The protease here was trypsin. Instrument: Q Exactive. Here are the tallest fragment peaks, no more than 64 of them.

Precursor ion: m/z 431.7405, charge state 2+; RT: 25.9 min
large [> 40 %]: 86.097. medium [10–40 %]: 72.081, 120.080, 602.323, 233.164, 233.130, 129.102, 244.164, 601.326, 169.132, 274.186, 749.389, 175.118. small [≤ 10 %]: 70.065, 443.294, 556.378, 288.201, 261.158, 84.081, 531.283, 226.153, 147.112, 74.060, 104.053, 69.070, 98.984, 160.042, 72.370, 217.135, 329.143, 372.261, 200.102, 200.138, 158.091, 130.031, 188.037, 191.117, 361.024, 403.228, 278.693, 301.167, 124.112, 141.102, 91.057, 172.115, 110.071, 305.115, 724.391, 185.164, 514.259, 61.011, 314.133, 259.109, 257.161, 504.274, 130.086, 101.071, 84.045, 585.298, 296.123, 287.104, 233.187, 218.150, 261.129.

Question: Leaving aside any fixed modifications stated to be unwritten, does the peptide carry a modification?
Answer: No modification to report.

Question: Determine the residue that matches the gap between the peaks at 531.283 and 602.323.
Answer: Subtraction gives 71.040, which matches the residue mass of alanine (A) (71.037).

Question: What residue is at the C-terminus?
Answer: Arginine (R)

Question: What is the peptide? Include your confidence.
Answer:
1. IFAQEVR (0.99)

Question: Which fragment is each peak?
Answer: imm(L/I) = 86.10; imm(V) = 72.08; imm(F) = 120.08; y5 = 602.32; a2 = 233.16; y2 = 274.19; y6 = 749.39; y1 = 175.12; b2 = 261.16; y4 = 531.28; internal AQE = 329.14; internal AQ = 200.10; y1-NH3 = 158.09; y3 = 403.23; y4-NH3 = 514.26; y2-NH3 = 257.16; imm(Q) = 101.07; imm(E-H2O) = 84.05; y5-NH3 = 585.30

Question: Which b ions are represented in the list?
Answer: b2.

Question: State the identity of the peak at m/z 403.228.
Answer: m/z 403.228 corresponds to y3, i.e. the last 3 residues (EVR), charge 1+.